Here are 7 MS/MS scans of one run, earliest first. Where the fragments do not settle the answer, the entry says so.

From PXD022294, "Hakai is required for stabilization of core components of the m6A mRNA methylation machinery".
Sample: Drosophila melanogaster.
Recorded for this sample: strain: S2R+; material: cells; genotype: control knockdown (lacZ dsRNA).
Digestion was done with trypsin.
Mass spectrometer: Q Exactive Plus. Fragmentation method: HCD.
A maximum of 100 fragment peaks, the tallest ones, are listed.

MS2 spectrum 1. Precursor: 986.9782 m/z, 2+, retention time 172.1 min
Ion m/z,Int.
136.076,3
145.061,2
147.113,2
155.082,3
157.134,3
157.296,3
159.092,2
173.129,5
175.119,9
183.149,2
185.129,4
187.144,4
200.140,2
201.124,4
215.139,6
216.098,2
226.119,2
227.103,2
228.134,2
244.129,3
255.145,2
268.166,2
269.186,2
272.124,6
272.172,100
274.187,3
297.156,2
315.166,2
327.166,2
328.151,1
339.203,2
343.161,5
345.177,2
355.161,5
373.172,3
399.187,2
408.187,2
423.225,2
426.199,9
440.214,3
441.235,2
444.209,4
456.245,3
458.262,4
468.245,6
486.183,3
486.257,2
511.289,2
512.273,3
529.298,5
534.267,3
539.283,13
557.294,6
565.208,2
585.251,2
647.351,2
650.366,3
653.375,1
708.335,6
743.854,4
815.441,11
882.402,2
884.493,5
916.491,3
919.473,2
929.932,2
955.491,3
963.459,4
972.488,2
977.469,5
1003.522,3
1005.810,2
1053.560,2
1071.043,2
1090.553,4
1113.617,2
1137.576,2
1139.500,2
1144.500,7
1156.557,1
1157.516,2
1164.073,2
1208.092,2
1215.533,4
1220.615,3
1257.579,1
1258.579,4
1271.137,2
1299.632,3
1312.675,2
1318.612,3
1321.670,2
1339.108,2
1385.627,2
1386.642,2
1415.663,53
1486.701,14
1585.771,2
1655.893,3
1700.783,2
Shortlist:
1. LTN(deam)GVAPC(nem)SSTPAIFDPR selected as M+1 (0.90)
Matched intensity: 66%
Peak identities:
| m/z | ion |
|---|---|
| 272.17 | y(2) |
| 1415.66 | y(12) |
| 1486.70 | y(13) |
| 539.28 | b(6)-H2O |
| 815.44 | y(7) |
| 175.12 | y(1) |
| 708.34 | y(12)++ |
| 468.25 | b(5)-H2O |
| 557.29 | b(6) |
| 215.14 | b(2) |
| 272.12 | internal N(deam)GV |
| 529.30 | a(6) |
| 977.47 | p-H2O++ |
| 343.16 | internal N(deam)GVA |
| 1090.55 | y(10) |
| 458.26 | a(5) |
| 743.85 | y(13)++ |
| 187.14 | a(2) |
| 185.13 | internal AI |
| 1003.52 | y(9) |
| 157.13 | internal AI-CO |
| 916.49 | y(8) |
| 373.17 | internal TN(deam)GV |
| 534.27 | y(4) |
| 1318.61 | y(11) |
| 486.26 | b(5) |
| 1139.50 | b(11)-H2O |
| 268.17 | internal VAP |
| 1585.77 | b(15) |
| 882.40 | b(8) |
| 1700.78 | b(16) |
| 255.15 | y(2)-NH3 |
| 228.13 | internal GVA |
| 929.93 | y(17)++ |
| 1157.52 | b(11) |
| 647.35 | y(5) |

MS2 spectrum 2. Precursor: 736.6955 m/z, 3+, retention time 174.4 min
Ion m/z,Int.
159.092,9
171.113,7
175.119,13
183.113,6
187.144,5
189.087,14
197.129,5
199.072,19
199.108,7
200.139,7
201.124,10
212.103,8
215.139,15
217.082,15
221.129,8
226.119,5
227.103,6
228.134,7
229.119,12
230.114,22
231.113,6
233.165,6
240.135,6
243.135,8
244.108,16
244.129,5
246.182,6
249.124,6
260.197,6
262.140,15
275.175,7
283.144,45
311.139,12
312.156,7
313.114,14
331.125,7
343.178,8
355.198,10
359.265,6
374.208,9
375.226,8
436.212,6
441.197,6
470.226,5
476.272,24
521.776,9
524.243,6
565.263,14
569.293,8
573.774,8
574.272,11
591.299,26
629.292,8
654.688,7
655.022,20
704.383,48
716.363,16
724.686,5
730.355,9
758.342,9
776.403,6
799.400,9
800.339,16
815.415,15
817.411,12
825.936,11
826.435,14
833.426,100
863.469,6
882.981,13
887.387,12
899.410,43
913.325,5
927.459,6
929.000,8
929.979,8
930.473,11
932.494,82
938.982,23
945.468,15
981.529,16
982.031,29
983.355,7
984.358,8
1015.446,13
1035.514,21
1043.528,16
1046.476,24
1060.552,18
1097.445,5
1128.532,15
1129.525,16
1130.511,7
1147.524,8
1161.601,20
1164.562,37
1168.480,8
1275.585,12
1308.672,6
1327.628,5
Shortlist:
1. DTNPEKDVFTQVEIDTLDK selected as M+1 (0.99)
Matched intensity: 64%
Peak identities:
| m/z | ion |
|---|---|
| 833.43 | y(7) |
| 932.49 | y(8) |
| 704.38 | y(6) |
| 899.41 | b(8) |
| 591.30 | y(5) |
| 1046.48 | b(9) |
| 476.27 | y(4) |
| 938.98 | y(16)++ |
| 230.11 | internal TQ |
| 1161.60 | y(10) |
| 199.07 | b(2)-H2O |
| 1060.55 | y(9) |
| 1043.53 | y(9)-NH3 |
| 800.34 | b(7) |
| 1129.53 | b(10)-H2O |
| 716.36 | internal PEKDVF |
| 217.08 | b(2) |
| 262.14 | y(2) |
| 815.42 | y(7)-H2O |
| 215.14 | internal TL |
| 313.11 | b(3)-H2O |
| 189.09 | a(2) |
| 565.26 | b(10)-H2O++ |
| 826.44 | y(14)++ iso1 |
| 229.12 | internal VE |
| 1275.59 | b(11) |
| 930.47 | y(16)-NH3++ |
| 825.94 | y(14)++ |
| 574.27 | b(10)++ |
| 201.12 | internal VE-CO |
| 355.20 | internal PEK |
| 521.78 | y(9)-H2O++ |
| 730.36 | p-H2O+++ |
| 929.98 | y(16)-H2O++ |
| 569.29 | internal PEKDV |
| 243.14 | internal EI |
| 375.23 | y(3) |
| 221.13 | internal FT-CO |
| 629.29 | b(11)-H2O++ |
| 212.10 | internal NP |
| 1147.52 | b(10) |
| 228.13 | internal QV |
| 1130.51 | b(10)-NH3 |
| 331.13 | b(3) |
| 199.11 | internal PE-CO |
| 200.14 | internal QV-CO |
| 231.11 | internal FT-H2O |
| 1308.67 | y(11) |
| 249.12 | internal FT |
| 227.10 | internal PE |
| 197.13 | internal TL-H2O |
| 187.14 | internal TL-CO |
| 470.23 | internal PEKD |
| 244.13 | y(2)-H2O |

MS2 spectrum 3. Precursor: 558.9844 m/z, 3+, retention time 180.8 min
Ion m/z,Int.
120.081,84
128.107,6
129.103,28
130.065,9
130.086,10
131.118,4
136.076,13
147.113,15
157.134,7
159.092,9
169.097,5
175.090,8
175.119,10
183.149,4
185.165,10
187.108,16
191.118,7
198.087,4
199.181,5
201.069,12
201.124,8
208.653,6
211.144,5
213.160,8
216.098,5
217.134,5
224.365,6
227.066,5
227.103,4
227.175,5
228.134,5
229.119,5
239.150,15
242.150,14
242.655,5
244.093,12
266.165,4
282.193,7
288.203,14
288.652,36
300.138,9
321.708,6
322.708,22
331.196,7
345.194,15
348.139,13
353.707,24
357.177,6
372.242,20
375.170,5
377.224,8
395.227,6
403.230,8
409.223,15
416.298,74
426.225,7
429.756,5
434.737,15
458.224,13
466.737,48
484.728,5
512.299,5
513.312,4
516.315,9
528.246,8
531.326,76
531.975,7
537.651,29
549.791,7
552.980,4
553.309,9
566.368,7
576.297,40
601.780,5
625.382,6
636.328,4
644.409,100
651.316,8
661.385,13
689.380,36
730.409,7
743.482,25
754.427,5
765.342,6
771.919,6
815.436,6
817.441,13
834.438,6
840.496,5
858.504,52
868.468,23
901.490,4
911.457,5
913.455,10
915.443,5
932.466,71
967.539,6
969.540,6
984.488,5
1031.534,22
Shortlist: no confident match

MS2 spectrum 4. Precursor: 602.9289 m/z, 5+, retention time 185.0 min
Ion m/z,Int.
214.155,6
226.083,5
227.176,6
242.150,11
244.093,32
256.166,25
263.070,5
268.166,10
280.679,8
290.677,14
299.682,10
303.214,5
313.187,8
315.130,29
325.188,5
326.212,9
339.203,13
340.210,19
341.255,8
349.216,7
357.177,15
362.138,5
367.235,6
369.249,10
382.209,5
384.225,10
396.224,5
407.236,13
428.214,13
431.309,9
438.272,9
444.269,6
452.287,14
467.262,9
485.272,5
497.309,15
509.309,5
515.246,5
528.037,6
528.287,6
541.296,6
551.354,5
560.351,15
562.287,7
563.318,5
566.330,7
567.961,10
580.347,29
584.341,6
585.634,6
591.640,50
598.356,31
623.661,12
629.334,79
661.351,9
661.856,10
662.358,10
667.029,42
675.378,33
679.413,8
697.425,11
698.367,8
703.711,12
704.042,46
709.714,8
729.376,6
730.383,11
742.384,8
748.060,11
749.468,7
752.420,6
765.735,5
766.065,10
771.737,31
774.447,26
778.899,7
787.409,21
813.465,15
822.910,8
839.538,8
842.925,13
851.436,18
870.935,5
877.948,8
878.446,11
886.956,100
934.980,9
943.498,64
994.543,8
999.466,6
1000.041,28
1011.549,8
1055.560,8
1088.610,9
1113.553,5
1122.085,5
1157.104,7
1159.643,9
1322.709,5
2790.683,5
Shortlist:
1. IAALQTVADQLIAQNHYASNLVDEKRK selected as M+1 (0.99)
Matched intensity: 69% | Protein: Spectrin alpha chain (alpha-Spec, P13395)
Peak identities:
| m/z | ion |
|---|---|
| 886.96 | y(15)++ |
| 629.33 | y(16)+++ |
| 943.50 | y(16)++ |
| 591.64 | y(15)+++ |
| 667.03 | y(17)+++ |
| 675.38 | y(5) |
| 244.09 | internal DQ |
| 598.36 | b(6) |
| 771.74 | y(20)+++ |
| 580.35 | b(6)-H2O |
| 315.13 | internal ADQ |
| 1000.04 | y(17)++ |
| 774.45 | y(6) |
| 256.17 | b(3) |
| 787.41 | y(13)++ |
| 851.44 | y(14)++ |
| 497.31 | b(5) |
| 560.35 | y(4) |
| 357.18 | internal DQL |
| 428.21 | internal ADQL |
| 842.93 | y(14)-NH3++ |
| 878.45 | y(15)-NH3++ |
| 730.38 | y(12)++ |
| 697.43 | b(7) |
| 242.15 | internal LQ |
| 748.06 | y(19)+++ |
| 662.36 | y(11)++ iso1 |
| 384.23 | internal AALQ |
| 661.86 | y(11)++ |
| 369.25 | b(4) |
| 567.96 | y(14)+++ |
| 934.98 | y(16)-NH3++ |
| 431.31 | y(3) |
| 1159.64 | y(10) |
| 1088.61 | y(9) |
| 313.19 | internal ALQ |
| 1055.56 | y(18)-NH3++ |
| 341.26 | a(4) |
| 280.68 | y(4)++ |
| 679.41 | b(7)-H2O |
| 709.71 | y(18)+++ |
| 1011.55 | b(10) |
| 877.95 | y(15)-H2O++ |
| 1157.10 | y(20)++ |
| 778.90 | y(13)-NH3++ |
| 444.27 | y(7)++ |
| 227.18 | internal LI |
| 214.16 | internal LQ-CO |
| 303.21 | y(2) |
| 1322.71 | y(11) |

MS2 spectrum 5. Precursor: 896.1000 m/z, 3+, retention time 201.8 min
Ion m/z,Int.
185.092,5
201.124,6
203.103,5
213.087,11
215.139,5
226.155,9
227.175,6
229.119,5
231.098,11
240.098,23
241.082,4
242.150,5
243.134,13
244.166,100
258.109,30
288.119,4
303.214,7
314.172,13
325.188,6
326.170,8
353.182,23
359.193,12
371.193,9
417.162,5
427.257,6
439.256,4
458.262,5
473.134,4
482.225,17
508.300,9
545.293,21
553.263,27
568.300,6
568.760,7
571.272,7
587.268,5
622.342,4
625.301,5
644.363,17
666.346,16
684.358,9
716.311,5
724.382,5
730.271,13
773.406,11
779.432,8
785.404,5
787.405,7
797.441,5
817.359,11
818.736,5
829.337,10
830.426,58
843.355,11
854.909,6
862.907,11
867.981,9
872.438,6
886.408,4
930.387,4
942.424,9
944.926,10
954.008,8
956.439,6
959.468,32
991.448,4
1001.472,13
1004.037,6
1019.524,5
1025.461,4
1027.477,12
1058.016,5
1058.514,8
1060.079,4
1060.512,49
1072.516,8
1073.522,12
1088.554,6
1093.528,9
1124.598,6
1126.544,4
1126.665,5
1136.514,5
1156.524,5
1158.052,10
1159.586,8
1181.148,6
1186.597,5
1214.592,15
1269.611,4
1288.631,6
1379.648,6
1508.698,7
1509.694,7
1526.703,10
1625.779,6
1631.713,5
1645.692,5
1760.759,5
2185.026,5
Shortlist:
1. EQLEAIIKEC(nem)DEVTEGEVSVDPK selected as M+1 (0.99)
Matched intensity: 71% | Protein: Drosophila dodeca-satellite protein 1 (Dp1, Q9U982)
Peak identities:
| m/z | ion |
|---|---|
| 244.17 | y(2) |
| 830.43 | y(8) |
| 1060.51 | y(10) |
| 959.47 | y(9) |
| 258.11 | b(2) |
| 553.26 | b(5)-H2O |
| 240.10 | b(2)-H2O |
| 353.18 | b(3)-H2O |
| 545.29 | y(5) |
| 482.23 | b(4)-H2O |
| 644.36 | y(6) |
| 666.35 | b(6)-H2O |
| 1214.59 | y(21)++ |
| 243.13 | internal LE |
| 1001.47 | y(17)++ |
| 314.17 | y(6)-NH3++ |
| 359.19 | y(3) |
| 773.41 | y(7) |
| 213.09 | internal DP |
| 231.10 | internal TE |
| 1158.05 | y(20)++ |
| 944.93 | y(16)++ |
| 1526.70 | b(12) |
| 371.19 | b(3) |
| 1093.53 | y(19)++ |
| 226.16 | y(2)-H2O |
| 684.36 | b(6) |
| 1159.59 | y(11) |
| 1058.51 | y(18)++ iso1 |
| 779.43 | b(7)-H2O |
| 571.27 | b(5) |
| 1509.69 | b(12)-H2O iso1 |
| 1508.70 | b(12)-H2O |
| 227.18 | internal II |
| 1379.65 | b(11)-H2O |
| 854.91 | b(14)-H2O++ |
| 427.26 | internal LEAI |
| 1288.63 | y(12) |
| 201.12 | internal VT |
| 1625.78 | b(13) |
| 242.15 | internal QL |
| 215.14 | internal LE-CO |
| 797.44 | b(7) |
| 203.10 | internal TE-CO |
| 417.16 | internal TEGE |
| 229.12 | internal EV |
| 1058.02 | y(18)++ |
| 458.26 | y(4) |
| 1631.71 | y(14) |
| 1760.76 | y(15) |
| 185.09 | internal DP-CO |
| 288.12 | internal TEG |
| 241.08 | b(2)-NH3 |
| 1269.61 | y(22)-H2O++ |
| 473.13 | internal EC(nem)D |

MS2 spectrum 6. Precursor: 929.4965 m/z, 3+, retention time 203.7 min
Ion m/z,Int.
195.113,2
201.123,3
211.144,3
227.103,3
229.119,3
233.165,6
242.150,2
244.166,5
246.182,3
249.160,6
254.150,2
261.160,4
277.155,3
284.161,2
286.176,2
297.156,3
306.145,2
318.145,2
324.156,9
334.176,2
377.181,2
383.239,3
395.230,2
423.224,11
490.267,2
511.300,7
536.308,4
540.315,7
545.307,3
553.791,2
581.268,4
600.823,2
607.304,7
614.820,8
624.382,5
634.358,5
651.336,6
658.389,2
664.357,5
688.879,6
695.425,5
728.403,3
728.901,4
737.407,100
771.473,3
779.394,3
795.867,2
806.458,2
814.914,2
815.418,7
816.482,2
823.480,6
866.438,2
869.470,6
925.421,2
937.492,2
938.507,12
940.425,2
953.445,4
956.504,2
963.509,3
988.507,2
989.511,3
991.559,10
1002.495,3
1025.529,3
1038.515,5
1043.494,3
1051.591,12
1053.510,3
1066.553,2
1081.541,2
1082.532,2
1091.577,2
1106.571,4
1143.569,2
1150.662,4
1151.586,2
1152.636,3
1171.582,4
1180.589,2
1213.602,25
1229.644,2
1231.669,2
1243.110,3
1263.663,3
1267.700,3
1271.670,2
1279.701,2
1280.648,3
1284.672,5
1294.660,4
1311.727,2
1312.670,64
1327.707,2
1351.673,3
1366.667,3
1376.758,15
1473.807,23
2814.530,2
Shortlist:
1. LFWTLAHSQEVPPEVLDQALGAHVK selected as M+1 (0.99)
Matched intensity: 66% | Protein: Probable ubiquitin carboxyl-terminal hydrolase FAF (faf, P55824)
Peak identities:
| m/z | ion |
|---|---|
| 737.41 | y(14)++ |
| 1312.67 | b(11) |
| 1213.60 | b(10) |
| 1473.81 | y(14) |
| 1376.76 | y(13) |
| 938.51 | y(9) |
| 1051.59 | y(10) |
| 423.22 | internal EVPP |
| 324.16 | internal PPE |
| 607.30 | b(10)++ |
| 511.30 | y(5) |
| 823.48 | y(8) |
| 869.47 | b(7) |
| 688.88 | y(13)++ |
| 651.34 | internal PPEVLD |
| 233.17 | a(2) |
| 624.38 | y(6) |
| 1284.67 | a(11) |
| 695.43 | y(7) |
| 1150.66 | y(11) |
| 728.90 | y(14)-NH3++ |
| 536.31 | internal PPEVL |
| 1294.66 | b(11)-H2O |
| 261.16 | b(2) |
| 246.18 | y(2) |
| 201.12 | internal EV-CO |
| 728.40 | y(14)-H2O++ |
| 383.24 | y(3) |
| 227.10 | internal PE |
| 229.12 | internal EV |
| 1279.70 | y(12) |
| 195.11 | internal PP |
| 242.15 | internal ALG |
| 286.18 | internal TLA |
| 1066.55 | b(9)-H2O |
| 306.15 | internal PPE-H2O |
| 806.46 | y(8)-NH3 |
| 956.50 | b(8) |

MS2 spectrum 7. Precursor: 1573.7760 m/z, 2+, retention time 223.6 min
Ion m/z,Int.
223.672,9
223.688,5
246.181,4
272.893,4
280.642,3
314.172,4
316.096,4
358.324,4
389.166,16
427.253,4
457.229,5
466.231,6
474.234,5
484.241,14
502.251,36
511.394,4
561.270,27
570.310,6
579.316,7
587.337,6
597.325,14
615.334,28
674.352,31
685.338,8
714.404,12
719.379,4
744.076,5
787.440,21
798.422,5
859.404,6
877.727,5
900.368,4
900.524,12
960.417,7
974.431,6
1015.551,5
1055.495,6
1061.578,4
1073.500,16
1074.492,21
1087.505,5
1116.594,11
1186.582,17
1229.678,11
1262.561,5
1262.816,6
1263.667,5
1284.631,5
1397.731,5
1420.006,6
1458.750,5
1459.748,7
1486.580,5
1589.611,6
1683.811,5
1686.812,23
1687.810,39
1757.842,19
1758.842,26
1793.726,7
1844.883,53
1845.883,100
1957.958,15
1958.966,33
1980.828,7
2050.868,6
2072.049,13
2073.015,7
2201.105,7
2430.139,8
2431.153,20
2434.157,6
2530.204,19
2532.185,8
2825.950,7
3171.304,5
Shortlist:
1. STEALIVDDELISAC(nem)NDLTDIIISC(nem)VK selected as M+3 (0.99)
Matched intensity: 70% | Protein: Nucleoporin Nup188 (Nup188, A0A0B4K859)
Peak identities:
| m/z | ion |
|---|---|
| 1845.88 | y(15) iso1 |
| 1844.88 | y(15) |
| 1687.81 | y(13) iso1 |
| 502.25 | b(5) |
| 1958.97 | y(16) iso1 |
| 674.35 | y(5) |
| 615.33 | b(6) |
| 561.27 | y(4) |
| 1758.84 | y(14) iso1 |
| 1686.81 | y(13) |
| 787.44 | y(6) |
| 2431.15 | y(20) iso1 |
| 1757.84 | y(14) |
| 1186.58 | b(11) |
| 389.17 | b(4) |
| 1073.50 | b(10) |
| 1957.96 | y(16) |
| 484.24 | b(5)-H2O |
| 597.33 | b(6)-H2O |
| 714.40 | b(7) |
| 900.52 | y(7) |
| 1116.59 | y(9) |
| 1229.68 | y(10) |
| 2430.14 | y(20) |
| 1459.75 | y(12) iso1 |
| 587.34 | a(6) |
| 1055.50 | b(10)-H2O |
| 1458.75 | y(12) |
| 474.23 | y(3) |
| 1015.55 | y(8) |
| 427.25 | internal EALI |
| 246.18 | y(2) |
| 316.10 | internal SC(nem) |
| 314.17 | internal EAL |